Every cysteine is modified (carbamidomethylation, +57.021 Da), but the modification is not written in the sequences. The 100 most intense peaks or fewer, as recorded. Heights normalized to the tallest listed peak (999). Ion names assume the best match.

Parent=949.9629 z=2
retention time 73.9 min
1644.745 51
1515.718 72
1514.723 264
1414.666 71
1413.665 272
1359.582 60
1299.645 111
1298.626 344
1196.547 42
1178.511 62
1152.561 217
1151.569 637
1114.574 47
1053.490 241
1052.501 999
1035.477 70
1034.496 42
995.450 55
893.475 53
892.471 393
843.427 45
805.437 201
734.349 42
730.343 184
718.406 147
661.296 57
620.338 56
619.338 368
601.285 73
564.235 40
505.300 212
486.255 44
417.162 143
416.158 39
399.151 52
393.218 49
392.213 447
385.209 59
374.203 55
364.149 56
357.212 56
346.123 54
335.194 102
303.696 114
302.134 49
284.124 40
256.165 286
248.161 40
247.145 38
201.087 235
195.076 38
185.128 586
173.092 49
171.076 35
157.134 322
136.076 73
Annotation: y2 +TK at 248.161; y3 +S at 335.194; y4 +G at 392.213; y5 +I at 505.300; y6 +N at 619.338; y7 +V at 718.406; y8 +S at 805.437; y9 +S at 892.471; y10 +C at 1052.501; y11 +V at 1151.569; y12 +F at 1298.626; y13 +D at 1413.665; y14 +T at 1514.723; b2 +AL at 185.128; b3 +A at 256.165; b4 +E at 385.209; b5 +T at 486.255; b6 +D at 601.285; y4-18 at 374.203; y10-18 at 1034.496; y10-17 at 1035.477; b7-18 at 730.343; a2 at 157.134; a4 at 357.212; int. AE-28 at 173.092; int. AE at 201.087; int. FV at 247.145; int. AET-18 at 284.124; int. AET at 302.134; int. ETD at 346.123; int. TDF at 364.149; int. AETD at 417.162; y4 13C at 393.218; y6 13C at 620.338; y9 13C at 893.475; y13 13C at 1414.666; y14 13C at 1515.718
Ranked matches: {"ALAETDFVCSSVNIGSTK": "near certain, 99%"}
Modified residues: only the fixed ones | Chemical formula: C80H131N21O30S | Calculated mass: 1897.9091 Da | Error: +1.1 ppm | Matched intensity: 83% | Backbone bonds with an ion: 15 of 17 | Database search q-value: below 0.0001 | From protein: UPF0210 protein SMU_73 (SMU_73, Q8DWH7) | Residues: 136-153 | Order not fixed by the main ion series: A1-L2, T17-K18

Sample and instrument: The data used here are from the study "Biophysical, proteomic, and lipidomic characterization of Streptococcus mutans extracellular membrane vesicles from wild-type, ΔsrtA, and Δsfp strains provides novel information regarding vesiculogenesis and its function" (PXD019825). Taxonomy: Streptococcus mutans serotype C. Sample conditions: material: cytoplasmic membrane; medium: Terleckyj defined medium; genotype: sfp deletion. Enzymatic digestion was performed using trypsin. MS used: Q Exactive HF.